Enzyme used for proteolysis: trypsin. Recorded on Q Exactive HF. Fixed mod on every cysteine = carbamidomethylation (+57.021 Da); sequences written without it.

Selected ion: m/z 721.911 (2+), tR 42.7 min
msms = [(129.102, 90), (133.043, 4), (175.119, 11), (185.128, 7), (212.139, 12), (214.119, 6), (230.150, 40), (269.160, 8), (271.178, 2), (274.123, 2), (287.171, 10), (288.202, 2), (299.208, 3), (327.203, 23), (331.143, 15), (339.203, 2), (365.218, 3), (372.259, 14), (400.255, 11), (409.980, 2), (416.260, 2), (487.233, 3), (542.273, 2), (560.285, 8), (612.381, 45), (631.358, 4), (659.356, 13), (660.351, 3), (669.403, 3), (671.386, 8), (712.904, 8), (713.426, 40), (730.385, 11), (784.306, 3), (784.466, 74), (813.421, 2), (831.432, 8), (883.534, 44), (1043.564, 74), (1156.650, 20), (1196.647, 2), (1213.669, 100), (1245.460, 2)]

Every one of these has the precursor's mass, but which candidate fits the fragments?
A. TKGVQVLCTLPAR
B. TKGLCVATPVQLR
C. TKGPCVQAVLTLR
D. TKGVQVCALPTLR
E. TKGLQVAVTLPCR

Answer: B, TKGLCVATPVQLR. b and y ions with a match: 6 for A, 18 for B, 7 for C, 7 for D and 8 for E.

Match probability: 0.99
Labelled peaks: y1 at 175.119 | y2 at 288.202 | y3 at 416.260 | y5 at 612.381 | y6 at 713.426 | y7 at 784.466 | y8 at 883.534 | y9 at 1043.564 | y10 at 1156.650 | y11 at 1213.669 | y12^2+ at 671.386 | b2 at 230.150 | b3 at 287.171 | b4 at 400.255 | b5 at 560.285 | b6 at 659.356 | b7 at 730.385 | b8 at 831.432 | y2-NH3 at 271.178 | y11-NH3 at 1196.647 | b2-H2O at 212.139 | b3-H2O at 269.160 | b5-H2O at 542.273 | b8-H2O at 813.421 | a4 at 372.259 | a6 at 631.358 | precursor-H2O^2+ at 712.904 | internal-LC at 274.123 | internal-KGL at 299.208 | internal-GLC at 331.143 | C(cam) immonium at 133.043